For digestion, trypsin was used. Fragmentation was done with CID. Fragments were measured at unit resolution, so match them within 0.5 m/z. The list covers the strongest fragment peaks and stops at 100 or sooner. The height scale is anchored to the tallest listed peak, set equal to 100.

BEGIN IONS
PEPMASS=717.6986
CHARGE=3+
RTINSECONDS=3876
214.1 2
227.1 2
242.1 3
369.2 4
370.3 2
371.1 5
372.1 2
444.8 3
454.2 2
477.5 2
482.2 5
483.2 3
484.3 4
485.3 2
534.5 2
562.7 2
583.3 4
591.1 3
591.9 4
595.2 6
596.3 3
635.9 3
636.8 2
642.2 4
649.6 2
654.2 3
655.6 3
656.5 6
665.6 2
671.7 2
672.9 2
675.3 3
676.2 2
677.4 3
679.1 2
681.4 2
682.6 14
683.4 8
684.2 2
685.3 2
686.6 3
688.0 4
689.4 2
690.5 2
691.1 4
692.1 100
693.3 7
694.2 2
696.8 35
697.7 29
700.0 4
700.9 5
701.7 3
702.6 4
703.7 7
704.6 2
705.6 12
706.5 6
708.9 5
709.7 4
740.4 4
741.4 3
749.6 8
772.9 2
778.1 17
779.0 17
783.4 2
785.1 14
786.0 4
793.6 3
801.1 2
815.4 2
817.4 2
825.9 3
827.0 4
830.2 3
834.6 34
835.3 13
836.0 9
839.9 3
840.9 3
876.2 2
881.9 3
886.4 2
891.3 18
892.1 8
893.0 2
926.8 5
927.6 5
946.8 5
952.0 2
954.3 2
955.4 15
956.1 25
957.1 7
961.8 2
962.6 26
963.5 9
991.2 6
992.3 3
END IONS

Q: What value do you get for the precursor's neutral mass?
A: 2150.074 Da, found by subtracting 1.00728 from the m/z and multiplying the difference by 3.

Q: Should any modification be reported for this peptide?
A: Affirmative: carbamidomethylation on the N-terminus.

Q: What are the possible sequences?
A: (+57.02)-IAELVAAEFFDQGDRERK
Match probability: 85%

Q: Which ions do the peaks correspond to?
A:
242.1 b2
371.1 b3
372.1 b3 isotope
484.3 b4
583.3 b5
654.2 b6
696.8 b12^2
785.1 y13^2
834.6 y14^2
891.3 y15^2
955.4 y16^2

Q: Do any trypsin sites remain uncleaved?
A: Missed cleavages: 2; C-terminal to R15 and R17.

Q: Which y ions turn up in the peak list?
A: y13, y14, y15 and y16.

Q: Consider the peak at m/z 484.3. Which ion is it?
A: Identity of m/z 484.3: b4 - the first 4 residues (IAEL), charge 1+.